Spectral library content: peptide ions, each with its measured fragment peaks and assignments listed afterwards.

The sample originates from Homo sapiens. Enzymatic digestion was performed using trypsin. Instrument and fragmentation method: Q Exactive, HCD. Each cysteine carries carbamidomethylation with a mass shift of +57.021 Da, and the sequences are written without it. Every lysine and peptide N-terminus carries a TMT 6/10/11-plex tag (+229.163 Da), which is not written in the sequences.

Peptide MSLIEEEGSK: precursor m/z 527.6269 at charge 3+
(101.07 118)
(102.06 844) [imm E]
(110.07 230)
(120.08 171)
(136.08 488)
(175.12 113)
(200.14 136)
(213.09 104)
(230.17 687) [whole tag]
(241.08 250) [internal EE-H2O]
(259.09 114) [internal EE]
(322.19 59)
(358.23 143)
(361.21 138) [b1]
(376.28 999) [y1]
(430.25 103)
(435.27 98)
(447.31 785)
(448.24 474) [b2]
(463.31 296) [y2]
(487.27 386)
(501.29 106)
(520.33 797) [y3]
(533.33 228) [a3]
(543.33 139)
(560.40 275)
(561.33 970) [b3]
(572.33 123)
(592.35 131)
(614.37 104)
(631.36 104) [y4-H2O]
(649.38 207) [y4]
(650.33 231)
(674.41 425) [b4]
(778.41 129) [y5]
(779.38 222)
(803.45 319) [b5]
(805.36 148)
(907.44 410)
(932.50 60) [b6]
Reliability: 99%

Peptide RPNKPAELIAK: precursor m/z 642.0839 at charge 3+
(110.07 328)
(120.08 189)
(175.12 60)
(188.16 72)
(230.17 999) [whole tag]
(248.18 479)
(301.24 183)
(329.24 200)
(344.25 159)
(376.28 294) [y1]
(386.27 142) [b1]
(447.31 142) [y2]
(460.28 73)
(463.82 57)
(477.33 195)
(560.39 78) [y3]
(608.86 102)
(609.36 174)
(612.39 72)
(614.39 92)
(618.37 57)
(626.38 216) [b7(2+)]
(636.41 211) [precursor-NH3(3+)]
(669.42 59)
(673.48 93) [y4]
(675.37 108)
(682.92 112) [b8(2+)]
(739.47 64) [b9(2+)]
(769.99 188) [y10(2+)]
(789.41 170)
(848.04 68)
(875.55 141)
(883.57 132)
(884.06 485)
(888.48 169)
(890.47 73)
(970.61 90) [y7]
(1609.99 104)
(1611.96 68)
(1613.97 58)
Reliability: 99%

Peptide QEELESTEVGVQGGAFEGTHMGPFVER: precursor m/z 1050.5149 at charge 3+
(102.06 186) [imm E]
(110.07 282) [imm H]
(120.08 201) [imm F]
(136.08 155)
(138.06 196)
(175.12 587) [y1]
(176.16 391)
(230.17 707) [whole tag]
(376.28 228)
(416.24 220)
(501.18 144)
(505.76 168)
(572.22 163)
(591.30 247)
(616.31 404) [b3]
(689.26 173)
(704.38 548) [y6]
(729.40 383) [b4]
(802.34 192)
(835.42 266) [y7]
(858.44 439) [b5]
(916.46 161)
(945.48 229) [b6]
(972.47 142) [y8]
(1001.53 999)
(1010.53 473)
(1028.52 161) [b7-H2O]
(1046.52 164) [b7]
(1086.59 523)
(1130.55 278) [y10]
(1157.56 146) [b8-H2O]
(1175.56 471) [b8]
(1259.58 214) [y11]
(1274.62 207) [b9]
(1298.67 551)
(1331.66 364) [b10]
(1406.67 148) [y12]
(1411.76 161)
(1591.74 294) [y15]
(1826.87 158)
Reliability: 90%